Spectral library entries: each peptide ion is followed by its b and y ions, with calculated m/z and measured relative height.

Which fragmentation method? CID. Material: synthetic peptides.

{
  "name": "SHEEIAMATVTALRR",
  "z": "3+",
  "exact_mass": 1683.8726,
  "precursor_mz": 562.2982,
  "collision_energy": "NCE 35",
  "mz": [175.119, 225.098, 354.141, 444.304, 483.183, 509.795, 545.313, 596.267, 601.856, 616.389, 666.377, 667.305, 730.898, 755.888, 799.428],
  "i": [13, 216, 67, 13, 27, 27, 270, 27, 108, 13, 338, 391, 999, 54, 13],
  "label": ["y1", "b2", "b3", "y3", "b4", "y9(2+)", "y10(2+)", "b5", "y11(2+)", "y5", "y12(2+)", "b6", "y13(2+)", "b14(2+)", "y14(2+)"]
}

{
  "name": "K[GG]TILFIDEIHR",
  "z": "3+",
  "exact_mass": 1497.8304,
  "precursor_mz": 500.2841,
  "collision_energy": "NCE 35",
  "mz": [156.593, 175.119, 213.135, 229.142, 277.656, 285.684, 312.178, 335.169, 344.193, 359.218, 391.711, 415.760, 425.262, 457.277, 465.246, 473.274, 521.788, 537.795, 554.305, 570.361, 578.330, 594.337, 628.854, 662.867, 669.331, 717.429, 782.416, 830.513, 929.484, 945.540, 1042.568, 1074.583, 1187.667],
  "i": [20, 140, 60, 110, 90, 10, 310, 280, 60, 40, 340, 70, 430, 120, 280, 180, 140, 40, 330, 260, 410, 30, 220, 200, 999, 749, 170, 110, 80, 70, 10, 50, 10],
  "label": ["y2(2+)", "y1", "y3(2+)", "b3(2+)", "y4(2+)", "b4(2+)", "y2", "y5(2+)", "b2", "b5(2+)", "y6(2+)", "b6(2+)", "y3", "b3", "y7(2+)", "b7(2+)", "y8(2+)", "b8(2+)", "y4", "b4", "y9(2+)", "b9(2+)", "y10(2+)", "b10(2+)", "y5", "b5", "y6", "b6", "y7", "b7", "y8", "b8", "b9"]
}

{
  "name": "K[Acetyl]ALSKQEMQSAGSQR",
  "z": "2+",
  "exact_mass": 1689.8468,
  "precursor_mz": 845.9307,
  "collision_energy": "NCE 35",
  "mz": [242.150, 303.178, 355.234, 390.210, 414.235, 442.266, 447.231, 518.268, 570.361, 587.300, 605.300, 625.301, 668.817, 698.420, 725.359, 733.359, 760.878, 827.462, 864.399, 958.503, 993.442, 1086.561, 1121.500, 1173.593, 1244.630, 1249.595, 1301.652, 1336.627, 1388.684, 1449.711, 1516.742],
  "i": [40, 20, 260, 40, 20, 100, 210, 150, 80, 40, 440, 90, 210, 190, 380, 320, 150, 340, 460, 150, 589, 200, 999, 70, 130, 330, 50, 450, 30, 130, 50],
  "label": ["b2", "y2", "b3", "y3", "b7(2+)", "b4", "y4", "y5", "b5", "b10(2+)", "y6", "y11(2+)", "y12(2+)", "b6", "y13(2+)", "y7", "y14(2+)", "b7", "y8", "b8", "y9", "b9", "y10", "b10", "b11", "y11", "b12", "y12", "b13", "y13", "b14"]
}

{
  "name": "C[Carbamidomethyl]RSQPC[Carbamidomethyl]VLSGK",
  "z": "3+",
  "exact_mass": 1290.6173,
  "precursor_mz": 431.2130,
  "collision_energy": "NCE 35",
  "mz": [147.113, 202.629, 204.134, 252.163, 266.618, 291.166, 315.145, 317.139, 380.705, 395.160, 404.171, 444.694, 488.250, 501.236, 503.319, 532.230, 544.752, 573.263, 663.349, 760.402, 789.313],
  "i": [10, 30, 20, 110, 190, 110, 50, 30, 999, 270, 340, 180, 30, 100, 270, 490, 50, 50, 60, 190, 20],
  "label": ["y1", "y4(2+)", "y2", "y5(2+)", "b4(2+)", "y3", "b5(2+)", "b2", "y7(2+)", "b6(2+)", "b3", "b7(2+)", "y9(2+)", "b8(2+)", "y5", "b4", "b9(2+)", "b10(2+)", "y6", "y7", "b6"]
}

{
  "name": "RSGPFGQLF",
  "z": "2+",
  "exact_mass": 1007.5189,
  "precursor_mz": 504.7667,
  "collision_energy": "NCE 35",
  "mz": [166.086, 244.140, 279.170, 365.685, 407.229, 422.227, 464.250, 545.283, 602.305, 730.363, 765.393, 843.447],
  "i": [200, 90, 280, 50, 30, 999, 60, 100, 20, 440, 30, 410],
  "label": ["y1", "b2", "y2", "b7(2+)", "y3", "b8(2+)", "y4", "b5", "b6", "b7", "y7", "b8"]
}

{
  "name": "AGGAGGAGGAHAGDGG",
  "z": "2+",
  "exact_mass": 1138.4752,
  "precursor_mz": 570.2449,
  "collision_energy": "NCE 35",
  "mz": [186.087, 248.088, 257.124, 305.109, 314.146, 371.167, 376.146, 413.676, 442.204, 446.705, 477.705, 499.226, 504.218, 506.216, 513.205, 532.729, 534.726, 556.247, 584.242, 627.284, 641.264, 698.285, 764.343, 769.322, 826.344, 835.381, 883.365, 892.402, 954.402, 1011.424],
  "i": [20, 40, 100, 30, 110, 60, 70, 50, 220, 60, 110, 30, 400, 240, 150, 220, 140, 230, 70, 40, 310, 999, 170, 250, 519, 100, 490, 110, 40, 30],
  "label": ["b3", "y3", "b4", "y4", "b5", "b6", "y5", "y11(2+)", "b7", "b13(2+)", "y13(2+)", "b8", "b14(2+)", "y14(2+)", "y6", "b15(2+)", "y15(2+)", "b9", "y7", "b10", "y8", "y9", "b11", "y10", "y11", "b12", "y12", "b13", "y13", "y14"]
}

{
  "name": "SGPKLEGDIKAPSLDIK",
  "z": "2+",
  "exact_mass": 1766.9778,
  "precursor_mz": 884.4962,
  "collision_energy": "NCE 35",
  "mz": [260.197, 370.208, 375.224, 483.293, 488.308, 548.803, 550.322, 575.340, 578.832, 597.330, 612.335, 640.846, 643.354, 669.357, 672.393, 697.388, 699.896, 743.430, 754.901, 763.943, 784.384, 811.443, 812.469, 840.980, 871.525, 897.468, 984.609, 1025.563, 1096.600, 1099.636, 1156.657, 1193.652, 1280.684, 1285.700, 1393.769, 1398.784, 1508.796, 1526.879, 1621.880],
  "i": [80, 90, 60, 210, 30, 30, 10, 50, 20, 60, 350, 40, 20, 70, 999, 100, 50, 649, 709, 50, 739, 569, 539, 90, 220, 440, 859, 430, 669, 100, 669, 40, 30, 539, 120, 270, 470, 30, 30],
  "label": ["y2", "b4", "y3", "b5", "y4", "b11(2+)", "y10(2+)", "y5", "y11(2+)", "b12(2+)", "b6", "b13(2+)", "y12(2+)", "b7", "y6", "b14(2+)", "y13(2+)", "y7", "b15(2+)", "y14(2+)", "b8", "b16(2+)", "y15(2+)", "y16(2+)", "y8", "b9", "y9", "b10", "b11", "y10", "y11", "b12", "b13", "y12", "b14", "y13", "b15", "y14", "b16"]
}

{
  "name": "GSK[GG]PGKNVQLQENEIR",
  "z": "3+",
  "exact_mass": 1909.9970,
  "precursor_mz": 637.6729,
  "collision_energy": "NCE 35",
  "mz": [288.203, 387.199, 394.698, 417.246, 441.743, 451.241, 484.251, 505.773, 515.270, 531.289, 562.315, 564.804, 621.826, 626.344, 660.331, 669.368, 690.865, 714.384, 747.887, 762.910, 788.390, 812.408, 868.950, 882.479, 901.474, 1010.538, 1029.532, 1123.622],
  "i": [80, 250, 20, 20, 50, 40, 10, 140, 30, 80, 120, 20, 10, 270, 120, 10, 60, 30, 10, 999, 190, 100, 50, 30, 160, 20, 50, 10],
  "label": ["y2", "b3", "y6(2+)", "y3", "b8(2+)", "y7(2+)", "b4", "b9(2+)", "y8(2+)", "y4", "b10(2+)", "y9(2+)", "y10(2+)", "b11(2+)", "y5", "b6", "b12(2+)", "y12(2+)", "b13(2+)", "y13(2+)", "y6", "b14(2+)", "b15(2+)", "b8", "y7", "b9", "y8", "b10"]
}

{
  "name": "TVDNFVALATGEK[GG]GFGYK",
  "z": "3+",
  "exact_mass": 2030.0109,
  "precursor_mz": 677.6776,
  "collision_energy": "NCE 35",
  "mz": [201.123, 550.772, 571.287, 577.262, 586.291, 642.833, 727.886, 801.420, 813.425, 858.441, 915.955, 965.489, 999.489],
  "i": [10, 20, 20, 20, 20, 20, 60, 40, 10, 50, 999, 20, 10],
  "label": ["b2", "y9(2+)", "y5", "b5", "y10(2+)", "y11(2+)", "y13(2+)", "y14(2+)", "y6", "y15(2+)", "y16(2+)", "y17(2+)", "y8"]
}

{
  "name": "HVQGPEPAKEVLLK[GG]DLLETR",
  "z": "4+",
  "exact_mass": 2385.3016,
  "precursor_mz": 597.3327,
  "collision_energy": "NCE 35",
  "mz": [175.119, 237.135, 260.137, 276.167, 315.503, 316.192, 324.659, 358.517, 365.193, 373.185, 405.209, 408.704, 422.215, 429.235, 438.598, 466.930, 472.751, 494.775, 518.293, 519.267, 524.310, 537.272, 547.642, 551.317, 580.340, 585.984, 586.807, 607.859, 623.354, 631.377, 643.349, 648.310, 655.705, 657.393, 661.374, 674.713, 699.891, 704.388, 717.399, 721.914, 738.071, 745.363, 746.404, 750.422, 785.962, 816.400, 821.480, 870.007, 878.473, 934.528, 935.015, 944.495, 983.054, 988.542, 1011.565, 1285.690],
  "i": [20, 170, 30, 430, 10, 30, 80, 70, 90, 30, 599, 20, 200, 10, 10, 40, 60, 340, 959, 300, 20, 150, 390, 260, 649, 320, 320, 30, 150, 569, 340, 769, 180, 30, 120, 60, 869, 130, 200, 30, 40, 30, 999, 140, 90, 180, 240, 410, 150, 30, 40, 30, 20, 70, 10, 10],
  "label": ["y1", "b2", "b5(2+)", "y2", "b9(3+)", "y5(2+)", "b6(2+)", "b10(3+)", "b3", "b7(2+)", "y3", "b8(2+)", "b4", "b12(3+)", "y10(3+)", "b13(3+)", "b9(2+)", "y7(2+)", "y4", "b5", "y12(3+)", "b10(2+)", "b14(3+)", "y8(2+)", "y14(3+)", "b15(3+)", "b11(2+)", "y9(2+)", "y15(3+)", "y5", "b12(2+)", "b6", "y16(3+)", "y10(2+)", "b17(3+)", "y17(3+)", "b13(2+)", "b18(3+)", "y18(3+)", "y11(2+)", "b19(3+)", "b7", "y6", "y19(3+)", "y12(2+)", "b8", "y13(2+)", "y14(2+)", "b15(2+)", "y15(2+)", "b16(2+)", "b9", "y16(2+)", "y7", "y17(2+)", "b12"]
}

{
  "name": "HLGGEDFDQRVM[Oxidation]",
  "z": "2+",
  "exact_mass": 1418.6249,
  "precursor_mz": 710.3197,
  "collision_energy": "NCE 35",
  "mz": [251.150, 265.122, 308.172, 365.193, 421.223, 494.236, 549.281, 556.737, 578.263, 585.248, 609.263, 627.797, 641.790, 664.308, 756.331, 811.377, 871.358, 926.404, 999.417, 1055.446, 1112.468, 1155.518, 1169.489, 1282.573],
  "i": [333, 20, 30, 20, 40, 81, 898, 71, 131, 30, 232, 303, 262, 81, 50, 222, 949, 121, 40, 30, 101, 20, 999, 121],
  "label": ["b2", "y2", "b3", "b4", "y3", "b5", "y4", "y9(2+)", "b10(2+)", "y10(2+)", "b6", "b11(2+)", "y11(2+)", "y5", "b7", "y6", "b8", "y7", "b9", "y8", "y9", "b10", "y10", "y11"]
}